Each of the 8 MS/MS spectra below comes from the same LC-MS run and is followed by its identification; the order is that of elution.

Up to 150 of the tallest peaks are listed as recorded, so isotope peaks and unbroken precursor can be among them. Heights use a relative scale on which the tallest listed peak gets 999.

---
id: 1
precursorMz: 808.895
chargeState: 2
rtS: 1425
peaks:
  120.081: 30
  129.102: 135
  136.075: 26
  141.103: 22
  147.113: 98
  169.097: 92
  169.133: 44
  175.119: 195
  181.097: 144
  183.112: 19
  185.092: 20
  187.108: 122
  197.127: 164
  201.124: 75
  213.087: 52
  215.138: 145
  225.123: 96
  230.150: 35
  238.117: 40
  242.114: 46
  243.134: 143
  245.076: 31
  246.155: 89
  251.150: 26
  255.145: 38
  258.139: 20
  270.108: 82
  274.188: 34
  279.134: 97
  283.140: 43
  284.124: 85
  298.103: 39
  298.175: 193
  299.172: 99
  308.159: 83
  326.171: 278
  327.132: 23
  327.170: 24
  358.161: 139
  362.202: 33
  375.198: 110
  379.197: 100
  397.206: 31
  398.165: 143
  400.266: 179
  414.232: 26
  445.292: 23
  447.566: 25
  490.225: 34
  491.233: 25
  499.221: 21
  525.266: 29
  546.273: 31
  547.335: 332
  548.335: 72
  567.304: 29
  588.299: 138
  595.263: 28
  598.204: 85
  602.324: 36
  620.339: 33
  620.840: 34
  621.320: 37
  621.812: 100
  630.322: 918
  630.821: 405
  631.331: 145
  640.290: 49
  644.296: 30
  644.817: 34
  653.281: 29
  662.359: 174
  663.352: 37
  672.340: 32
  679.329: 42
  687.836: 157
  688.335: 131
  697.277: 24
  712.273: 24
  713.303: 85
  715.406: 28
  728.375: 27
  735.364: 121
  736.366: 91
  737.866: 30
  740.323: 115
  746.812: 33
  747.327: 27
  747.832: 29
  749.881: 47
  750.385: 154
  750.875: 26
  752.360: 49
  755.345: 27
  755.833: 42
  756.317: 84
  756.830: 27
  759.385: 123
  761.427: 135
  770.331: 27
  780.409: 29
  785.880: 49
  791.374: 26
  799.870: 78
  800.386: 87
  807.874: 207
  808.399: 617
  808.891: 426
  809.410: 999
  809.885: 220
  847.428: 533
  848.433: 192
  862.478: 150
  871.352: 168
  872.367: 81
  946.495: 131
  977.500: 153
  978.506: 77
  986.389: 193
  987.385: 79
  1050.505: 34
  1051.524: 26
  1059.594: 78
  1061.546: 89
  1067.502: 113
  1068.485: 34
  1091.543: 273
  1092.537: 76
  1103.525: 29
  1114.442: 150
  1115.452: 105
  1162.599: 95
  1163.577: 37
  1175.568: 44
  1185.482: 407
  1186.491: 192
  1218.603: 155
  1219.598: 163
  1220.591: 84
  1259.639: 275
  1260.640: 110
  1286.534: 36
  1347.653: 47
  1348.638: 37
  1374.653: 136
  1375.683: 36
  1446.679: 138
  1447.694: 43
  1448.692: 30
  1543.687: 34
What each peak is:
y1+	175.12
y3+	400.27
y4+	547.34
y5+	662.36
y6+	761.43
y7+	862.48
y8+	977.50
y9+	1091.54
y9++	546.27
y10+	1162.60
y11+	1259.64
y11++	630.32
y12+	1374.65
y12++	687.84
y13++	752.36
b2+	243.13
b3+	358.16
b6+	640.29
y11-H2O++	621.32
y11-NH3++	621.81
y12-NH3++	679.33
b2-H2O+	225.12
a2+	215.14
precursor-NH3++	800.39
int PAN	283.14
int DPA	284.12
int DPAN	398.17
Imm-F	120.08
y4+ iso1	548.34
y11++ iso1	630.82
y12++ iso1	688.34
y8+ iso1	978.51
y9+ iso1	1092.54
y11+ iso1	1260.64
Best match: IEDPANDTVDFPKR 99%
Mods: none | Chemical formula: C70H109N19O25 | From protein: Catenin delta-1 (CTNND1, O60716) | Order taken from the database: P12-K13

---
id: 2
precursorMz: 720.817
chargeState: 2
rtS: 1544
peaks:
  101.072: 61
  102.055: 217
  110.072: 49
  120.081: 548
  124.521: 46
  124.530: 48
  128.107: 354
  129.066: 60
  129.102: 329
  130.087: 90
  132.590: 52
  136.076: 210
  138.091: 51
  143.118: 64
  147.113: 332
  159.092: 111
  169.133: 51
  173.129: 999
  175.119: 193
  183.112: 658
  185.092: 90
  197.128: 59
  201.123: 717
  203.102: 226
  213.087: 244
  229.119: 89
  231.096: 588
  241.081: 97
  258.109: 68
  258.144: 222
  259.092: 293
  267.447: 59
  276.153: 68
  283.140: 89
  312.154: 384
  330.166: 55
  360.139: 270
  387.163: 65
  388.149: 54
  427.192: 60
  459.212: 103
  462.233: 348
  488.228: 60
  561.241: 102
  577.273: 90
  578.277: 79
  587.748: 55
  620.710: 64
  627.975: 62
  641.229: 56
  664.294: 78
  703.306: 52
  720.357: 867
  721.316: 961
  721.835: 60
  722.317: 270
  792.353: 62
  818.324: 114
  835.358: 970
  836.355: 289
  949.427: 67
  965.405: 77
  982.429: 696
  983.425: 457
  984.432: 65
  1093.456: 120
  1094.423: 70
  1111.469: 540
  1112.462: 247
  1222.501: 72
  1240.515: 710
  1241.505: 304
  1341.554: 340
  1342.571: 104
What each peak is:
y1+	147.11
y2+	276.15
y3+	462.23
y5+	664.29
y7+	835.36
y8+	982.43
y9+	1111.47
y10+	1240.52
y11+	1341.55
b2+	201.12
b3+	330.17
b4+	459.21
y1-H2O+	129.10
y1-NH3+	130.09
y2-H2O+	258.14
y7-NH3+	818.32
y8-NH3+	965.41
y9-H2O+	1093.46
y10-H2O+	1222.50
b2-H2O+	183.11
b3-H2O+	312.15
a2+	173.13
int TE-CO	203.10
int TE-H2O	213.09
int TE	231.10
int EE-H2O	241.08
int EE	259.09
int TEE	360.14
Imm-E	102.06
Imm-F	120.08
Imm-W	159.09
y7+ iso1	836.36
y8+ iso1	983.43
y8+ iso2	984.43
Best match: VTEEFNGSDWEK 99%
Mods: none | Chemical formula: C63H89N15O24 | From protein: Centromere protein V (CENPV, Q7Z7K6) | Order taken from the database: N6-G7, S8-D9

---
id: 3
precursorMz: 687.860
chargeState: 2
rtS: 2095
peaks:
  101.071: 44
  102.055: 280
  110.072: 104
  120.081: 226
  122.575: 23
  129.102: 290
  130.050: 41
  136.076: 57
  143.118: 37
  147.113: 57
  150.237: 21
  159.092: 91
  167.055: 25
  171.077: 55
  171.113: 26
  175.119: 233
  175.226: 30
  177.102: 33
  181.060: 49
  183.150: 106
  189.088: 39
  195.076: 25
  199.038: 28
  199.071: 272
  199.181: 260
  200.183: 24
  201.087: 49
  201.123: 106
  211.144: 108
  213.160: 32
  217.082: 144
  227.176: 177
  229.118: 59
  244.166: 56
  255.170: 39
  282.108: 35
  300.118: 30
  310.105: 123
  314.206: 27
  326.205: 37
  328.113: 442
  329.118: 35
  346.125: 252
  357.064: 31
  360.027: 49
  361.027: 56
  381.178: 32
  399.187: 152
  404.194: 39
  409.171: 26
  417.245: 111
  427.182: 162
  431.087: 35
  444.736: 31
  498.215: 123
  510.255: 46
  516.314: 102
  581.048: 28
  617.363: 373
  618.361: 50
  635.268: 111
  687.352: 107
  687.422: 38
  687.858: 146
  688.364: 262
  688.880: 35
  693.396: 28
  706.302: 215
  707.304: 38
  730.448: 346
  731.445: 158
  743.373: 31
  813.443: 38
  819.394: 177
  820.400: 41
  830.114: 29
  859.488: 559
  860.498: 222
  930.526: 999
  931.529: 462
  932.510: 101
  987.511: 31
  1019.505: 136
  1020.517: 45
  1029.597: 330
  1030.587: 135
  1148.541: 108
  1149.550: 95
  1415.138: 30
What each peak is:
y1+	175.12
y3+	417.25
y4+	516.31
y5+	617.36
y6+	730.45
y7+	859.49
y8+	930.53
y9+	1029.60
b2+	217.08
b3+	346.13
b2-H2O+	199.07
b3-H2O+	328.11
b4-H2O+	427.18
b5-H2O+	498.22
a1+	102.06
a2+	189.09
precursor++	687.86
int VA-CO	143.12
int VA	171.11
int AE	201.09
int TV	201.12
int VL	213.16
int EV	229.12
int LTV	314.21
b3-H2O+ iso1	329.12
y6+ iso1	731.45
y7+ iso1	860.50
y8+ iso1	931.53
Best match: ESEVAELTVLER 99%
Mods: none | Chemical formula: C58H99N15O23 | From protein: Roundabout homolog 1 (ROBO1, Q9Y6N7) | Order taken from the database: E1-S2, L10-E11

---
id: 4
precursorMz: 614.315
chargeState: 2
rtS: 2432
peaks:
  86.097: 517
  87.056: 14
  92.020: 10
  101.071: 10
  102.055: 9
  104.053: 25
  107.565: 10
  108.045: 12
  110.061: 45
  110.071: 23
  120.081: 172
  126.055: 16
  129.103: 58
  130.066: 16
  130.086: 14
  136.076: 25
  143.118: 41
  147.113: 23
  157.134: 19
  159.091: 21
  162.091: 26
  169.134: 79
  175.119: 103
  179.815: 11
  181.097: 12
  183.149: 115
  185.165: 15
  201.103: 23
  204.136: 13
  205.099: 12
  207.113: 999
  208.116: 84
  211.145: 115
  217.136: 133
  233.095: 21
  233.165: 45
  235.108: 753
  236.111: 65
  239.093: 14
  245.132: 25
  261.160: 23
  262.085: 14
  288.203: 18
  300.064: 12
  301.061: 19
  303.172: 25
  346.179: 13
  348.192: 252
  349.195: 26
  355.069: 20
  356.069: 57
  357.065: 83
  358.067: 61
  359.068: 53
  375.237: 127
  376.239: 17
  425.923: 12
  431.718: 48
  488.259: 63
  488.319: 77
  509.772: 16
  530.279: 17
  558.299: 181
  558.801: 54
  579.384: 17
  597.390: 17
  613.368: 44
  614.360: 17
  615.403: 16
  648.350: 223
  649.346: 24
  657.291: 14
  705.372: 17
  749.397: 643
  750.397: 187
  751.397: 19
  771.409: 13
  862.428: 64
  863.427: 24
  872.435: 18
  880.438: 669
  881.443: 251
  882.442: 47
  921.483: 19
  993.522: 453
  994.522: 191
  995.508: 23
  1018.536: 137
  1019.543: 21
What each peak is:
y1+	175.12
y2+	288.20
y3+	375.24
y4+	488.32
y5+	648.35
y6+	749.40
y7+	880.44
y8+	993.52
b2+	235.11
b3+	348.19
y7-H2O+	862.43
y7-H2O++	431.72
y8-H2O++	488.26
a2+	207.11
int MT-CO	205.10
int LM-CO	217.14
int MT	233.10
int FL-CO	233.17
int LM	245.13
int FL	261.16
int TC[+57.0215]	262.09
int LMT	346.18
Imm-L/I	86.10
Imm-M	104.05
Imm-F	120.08
a2+ iso1	208.12
b2+ iso1	236.11
b3+ iso1	349.20
y3+ iso1	376.24
y6+ iso1	750.40
y6+ iso2	751.40
y7-H2O+ iso1	863.43
y7+ iso1	881.44
y7+ iso2	882.44
y8+ iso1	994.52
Best match: SFLMTC[+57.0215]ISLR 99%
Mods: carbamidomethylation on C6 | Chemical formula: C53H90N14O15S2 | From protein: Vitamin K-dependent gamma-carboxylase (GGCX, P38435) | Order taken from the database: S1-F2

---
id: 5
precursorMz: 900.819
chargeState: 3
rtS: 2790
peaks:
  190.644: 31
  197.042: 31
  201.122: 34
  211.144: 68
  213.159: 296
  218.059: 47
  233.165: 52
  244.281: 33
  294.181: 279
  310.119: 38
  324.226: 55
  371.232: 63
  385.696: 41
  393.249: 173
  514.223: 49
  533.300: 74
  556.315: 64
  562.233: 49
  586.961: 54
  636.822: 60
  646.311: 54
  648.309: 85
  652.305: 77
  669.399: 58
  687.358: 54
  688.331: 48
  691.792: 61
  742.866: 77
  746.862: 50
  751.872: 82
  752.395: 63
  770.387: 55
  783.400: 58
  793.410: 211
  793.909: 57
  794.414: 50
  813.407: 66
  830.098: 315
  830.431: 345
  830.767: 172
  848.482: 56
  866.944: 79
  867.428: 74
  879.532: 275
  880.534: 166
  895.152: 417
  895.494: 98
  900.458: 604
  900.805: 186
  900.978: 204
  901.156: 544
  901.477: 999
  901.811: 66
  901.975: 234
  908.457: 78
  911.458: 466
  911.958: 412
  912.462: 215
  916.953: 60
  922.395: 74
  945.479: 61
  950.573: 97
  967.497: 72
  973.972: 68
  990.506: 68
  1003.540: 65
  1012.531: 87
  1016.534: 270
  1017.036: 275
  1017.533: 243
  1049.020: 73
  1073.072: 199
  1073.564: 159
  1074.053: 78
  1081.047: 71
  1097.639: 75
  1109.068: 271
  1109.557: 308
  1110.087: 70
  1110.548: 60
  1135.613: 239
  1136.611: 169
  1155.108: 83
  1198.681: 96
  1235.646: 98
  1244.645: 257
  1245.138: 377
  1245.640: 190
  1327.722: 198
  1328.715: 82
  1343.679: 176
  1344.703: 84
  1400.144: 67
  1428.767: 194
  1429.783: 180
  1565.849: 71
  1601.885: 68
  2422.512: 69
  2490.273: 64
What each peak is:
y2+	294.18
y3+	393.25
y4+	556.32
y5+	669.40
y7+	879.53
y8+	950.57
y9+	1097.64
y10+	1198.68
y11+	1327.72
y12+	1428.77
y13+	1565.85
y20++	1109.07
y23++	1244.65
y23+++	830.10
b2+	213.16
b4+	371.23
b8+	793.41
b12+	1135.61
b14++	687.36
b15++	751.87
b18++	911.46
b20++	1016.53
b21++	1073.07
y23-H2O++	1235.65
b15-H2O++	742.87
b17-H2O++	866.94
precursor-NH3+++	895.15
int VT	201.12
int PI	211.14
int PIL	324.23
b8+ iso1	794.41
y23+++ iso1	830.43
y23+++ iso2	830.77
y7+ iso1	880.53
precursor-NH3+++ iso1	895.49
b18++ iso1	911.96
b18++ iso2	912.46
b20++ iso1	1017.04
b20++ iso2	1017.53
b12+ iso1	1136.61
y23++ iso1	1245.14
y23++ iso2	1245.64
y11+ iso1	1328.72
y12+ iso1	1429.78
Best match: IVTGLGHDASIAHTETFAPILYVFK 99%
Mods: none | Chemical formula: C127H194N30O35 | From protein: Alpha-aminoadipic semialdehyde dehydrogenase (ALDH7A1, P49419) | Order taken from the database: I1-V2, T3-G4, G6-D8, A9-A12, P19-I20, F24-K25

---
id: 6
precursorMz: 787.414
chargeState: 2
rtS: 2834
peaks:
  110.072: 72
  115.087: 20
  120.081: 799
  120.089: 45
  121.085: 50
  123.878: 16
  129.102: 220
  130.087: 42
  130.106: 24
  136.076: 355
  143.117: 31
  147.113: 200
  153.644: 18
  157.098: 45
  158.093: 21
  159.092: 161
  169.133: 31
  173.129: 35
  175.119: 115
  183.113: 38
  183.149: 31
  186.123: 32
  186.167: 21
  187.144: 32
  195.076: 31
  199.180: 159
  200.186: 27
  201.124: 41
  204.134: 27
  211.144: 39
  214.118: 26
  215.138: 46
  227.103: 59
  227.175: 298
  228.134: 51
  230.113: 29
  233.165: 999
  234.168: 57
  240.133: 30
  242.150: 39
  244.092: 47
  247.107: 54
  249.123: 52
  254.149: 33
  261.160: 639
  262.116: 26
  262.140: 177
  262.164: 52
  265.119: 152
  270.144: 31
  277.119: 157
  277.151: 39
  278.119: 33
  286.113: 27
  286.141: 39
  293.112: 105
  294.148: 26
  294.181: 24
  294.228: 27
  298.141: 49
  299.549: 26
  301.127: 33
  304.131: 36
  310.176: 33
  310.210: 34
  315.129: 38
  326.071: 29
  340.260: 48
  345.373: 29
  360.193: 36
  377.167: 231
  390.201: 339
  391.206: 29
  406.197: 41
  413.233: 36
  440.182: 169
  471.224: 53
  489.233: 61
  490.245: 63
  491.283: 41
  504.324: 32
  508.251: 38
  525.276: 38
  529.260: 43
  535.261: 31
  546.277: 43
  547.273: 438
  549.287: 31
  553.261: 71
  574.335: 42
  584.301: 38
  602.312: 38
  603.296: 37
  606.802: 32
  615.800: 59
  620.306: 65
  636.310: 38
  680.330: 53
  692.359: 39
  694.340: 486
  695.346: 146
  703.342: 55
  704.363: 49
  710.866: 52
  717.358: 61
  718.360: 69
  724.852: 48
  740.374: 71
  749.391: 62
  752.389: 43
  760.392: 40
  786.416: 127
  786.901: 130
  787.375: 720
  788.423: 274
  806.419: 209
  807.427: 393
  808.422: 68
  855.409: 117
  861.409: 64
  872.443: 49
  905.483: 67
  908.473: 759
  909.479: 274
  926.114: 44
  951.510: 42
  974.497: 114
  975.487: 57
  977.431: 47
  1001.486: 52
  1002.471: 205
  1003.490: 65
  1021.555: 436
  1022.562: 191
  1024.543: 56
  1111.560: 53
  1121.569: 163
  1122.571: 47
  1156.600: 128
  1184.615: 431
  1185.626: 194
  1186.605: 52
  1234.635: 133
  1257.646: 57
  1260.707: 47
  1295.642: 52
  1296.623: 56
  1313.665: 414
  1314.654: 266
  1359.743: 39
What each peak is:
y1+	147.11
y2+	262.14
y3+	377.17
y4+	490.25
y5+	547.27
y6+	694.34
y7+	807.43
y8+	908.47
y9+	1021.56
y10+	1184.62
y11+	1313.67
b2+	261.16
b3+	390.20
b4+	553.26
y1-H2O+	129.10
y1-NH3+	130.09
y5-H2O+	529.26
y10-NH3++	584.30
y11-H2O+	1295.64
y11-NH3+	1296.62
b4-H2O+	535.26
b6-H2O+	749.39
a2+	233.17
int LT-CO	187.14
int LT	215.14
int FE-CO	249.12
int EY-CO	265.12
int FE	277.12
int GID	286.14
int EY	293.11
int EYL	406.20
int FEY	440.18
int YLTL	491.28
Imm-F	120.08
Imm-Y	136.08
Imm-F iso1	121.09
y1-H2O+ iso1	130.11
a2+ iso1	234.17
b2+ iso1	262.16
b3+ iso1	391.21
y6+ iso1	695.35
y8+ iso1	909.48
y9+ iso1	1022.56
y10+ iso1	1185.63
Best match: LFEYLTLFGIDDK 99%
Mods: none | Chemical formula: C76H112N14O22 | From protein: Histidine--tRNA ligase, cytoplasmic (HARS1, P12081) | Order taken from the database: L1-F2

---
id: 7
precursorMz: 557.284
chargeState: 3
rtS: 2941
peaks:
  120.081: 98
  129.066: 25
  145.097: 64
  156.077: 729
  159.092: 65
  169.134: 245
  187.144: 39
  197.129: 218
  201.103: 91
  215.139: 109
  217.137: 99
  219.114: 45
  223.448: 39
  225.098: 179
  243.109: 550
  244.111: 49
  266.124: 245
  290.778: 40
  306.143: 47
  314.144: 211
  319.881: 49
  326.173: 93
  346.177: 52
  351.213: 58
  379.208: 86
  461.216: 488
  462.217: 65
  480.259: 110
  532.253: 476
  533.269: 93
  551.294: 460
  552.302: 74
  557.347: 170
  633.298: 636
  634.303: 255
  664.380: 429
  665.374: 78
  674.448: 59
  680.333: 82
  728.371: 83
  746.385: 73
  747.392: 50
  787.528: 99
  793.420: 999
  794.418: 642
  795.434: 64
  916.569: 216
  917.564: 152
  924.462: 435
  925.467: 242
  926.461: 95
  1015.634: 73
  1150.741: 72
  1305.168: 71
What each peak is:
y1+	156.08
y2+	243.11
y3+	314.14
y4+	461.22
y5+	532.25
y6+	633.30
y7+	746.39
b2+	129.07
b3+	266.12
b4+	379.21
b5+	480.26
b6+	551.29
b7+	664.38
b8+	793.42
b9+	924.46
y2-H2O+	225.10
y7-H2O+	728.37
a4+	351.21
int LT-CO	187.14
int LT-H2O	197.13
int LT	215.14
int AF	219.11
int FAS	306.14
Imm-F	120.08
y2+ iso1	244.11
y4+ iso1	462.22
b6+ iso1	552.30
y6+ iso1	634.30
y7+ iso1	747.39
b8+ iso1	794.42
b9+ iso1	925.47
Best match: GAHLTALEMLTAFASH 99%
Mods: none | Chemical formula: C74H116N20O22S | From protein: Large ribosomal subunit protein mL53 (MRPL53, Q96EL3) | Order taken from the database: G1-A2

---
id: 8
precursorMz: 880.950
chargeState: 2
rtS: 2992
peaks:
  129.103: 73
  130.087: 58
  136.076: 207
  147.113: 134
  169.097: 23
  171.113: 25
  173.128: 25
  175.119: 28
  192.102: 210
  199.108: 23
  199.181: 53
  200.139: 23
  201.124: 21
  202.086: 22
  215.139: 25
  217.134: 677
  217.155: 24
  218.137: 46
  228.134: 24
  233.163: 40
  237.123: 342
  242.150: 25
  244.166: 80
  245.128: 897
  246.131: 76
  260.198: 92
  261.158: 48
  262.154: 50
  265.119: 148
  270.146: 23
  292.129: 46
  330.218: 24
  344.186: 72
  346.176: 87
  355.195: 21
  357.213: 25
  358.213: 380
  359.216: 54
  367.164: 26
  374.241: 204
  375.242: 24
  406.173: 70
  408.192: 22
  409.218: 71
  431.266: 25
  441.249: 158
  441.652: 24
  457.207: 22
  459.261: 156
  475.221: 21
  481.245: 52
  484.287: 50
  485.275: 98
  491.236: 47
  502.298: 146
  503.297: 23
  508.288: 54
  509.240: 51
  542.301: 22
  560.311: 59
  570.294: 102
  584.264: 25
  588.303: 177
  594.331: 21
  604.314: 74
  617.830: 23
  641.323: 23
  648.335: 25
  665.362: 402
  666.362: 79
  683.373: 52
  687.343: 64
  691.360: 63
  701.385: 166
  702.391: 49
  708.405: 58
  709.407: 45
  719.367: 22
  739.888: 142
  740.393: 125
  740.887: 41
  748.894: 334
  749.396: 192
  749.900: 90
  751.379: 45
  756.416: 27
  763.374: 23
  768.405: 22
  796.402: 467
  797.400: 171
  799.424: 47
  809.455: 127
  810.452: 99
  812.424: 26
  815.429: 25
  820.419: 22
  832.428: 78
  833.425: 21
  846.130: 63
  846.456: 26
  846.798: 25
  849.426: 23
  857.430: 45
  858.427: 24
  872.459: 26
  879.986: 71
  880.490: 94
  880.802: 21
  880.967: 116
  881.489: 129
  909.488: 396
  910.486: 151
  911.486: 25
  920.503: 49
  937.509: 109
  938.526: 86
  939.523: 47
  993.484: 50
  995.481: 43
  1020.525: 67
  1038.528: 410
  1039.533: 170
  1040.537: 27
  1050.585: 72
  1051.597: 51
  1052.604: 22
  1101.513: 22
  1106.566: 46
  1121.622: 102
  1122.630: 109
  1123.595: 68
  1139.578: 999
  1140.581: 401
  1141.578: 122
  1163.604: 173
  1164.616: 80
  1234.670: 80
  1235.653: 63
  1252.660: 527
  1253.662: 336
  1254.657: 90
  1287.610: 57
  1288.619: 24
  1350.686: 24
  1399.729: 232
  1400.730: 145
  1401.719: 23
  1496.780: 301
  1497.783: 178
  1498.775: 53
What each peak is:
y1+	147.11
y2+	260.20
y3+	374.24
y4+	502.30
y5+	665.36
y6+	796.40
y7+	909.49
y8+	1038.53
y9+	1139.58
y9++	570.29
y10+	1252.66
y11+	1399.73
y12+	1496.78
y12++	748.89
y13++	799.42
b2+	265.12
b4+	509.24
y1-H2O+	129.10
y1-NH3+	130.09
y3-NH3+	357.21
y4-H2O+	484.29
y4-NH3+	485.28
y5-NH3+	648.34
y8-H2O+	1020.53
y10-H2O++	617.83
y11-H2O++	691.36
y12-H2O++	739.89
b5-H2O+	604.31
a2+	237.12
a4+	481.25
int TP-CO	171.11
int TP	199.11
int NL-CO	200.14
int LT	215.14
int PF-CO	217.13
int NL	228.13
int FL-CO	233.16
int PF	245.13
int FL	261.16
int YQ	292.13
int TPF	346.18
int PFL	358.21
int YQN	406.17
int LMY	408.19
int TPFL	459.26
int TELM	475.22
int PFLTE	588.30
int PFLTEL	701.39
Imm-Y	136.08
int PF-CO iso1	218.14
int PF iso1	246.13
int PFL iso1	359.22
y3+ iso1	375.24
y4+ iso1	503.30
y5+ iso1	666.36
int PFLTEL iso1	702.39
y12-H2O++ iso1	740.39
y12++ iso1	749.40
y12++ iso2	749.90
y6+ iso1	797.40
y7+ iso1	910.49
y7+ iso2	911.49
y8+ iso1	1039.53
y8+ iso2	1040.54
y9+ iso1	1140.58
y9+ iso2	1141.58
y10+ iso1	1253.66
y10+ iso2	1254.66
y11+ iso1	1400.73
y12+ iso1	1497.78
y12+ iso2	1498.78
Best match: YTPFLTELMYQNLK 99%
Mods: none | Chemical formula: C83H125N17O23S | From protein: Isoleucine--tRNA ligase, cytoplasmic (IARS1, P41252) | Order taken from the database: none

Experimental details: Organism: Homo sapiens. Conditions of this sample: run type: fraction series; strain: Hep3B; material: cells; health: hepatocellular carcinoma; method: Q Exactive, data-dependent LC-MS/MS; fraction: fraction 19. The fragments were produced by HCD.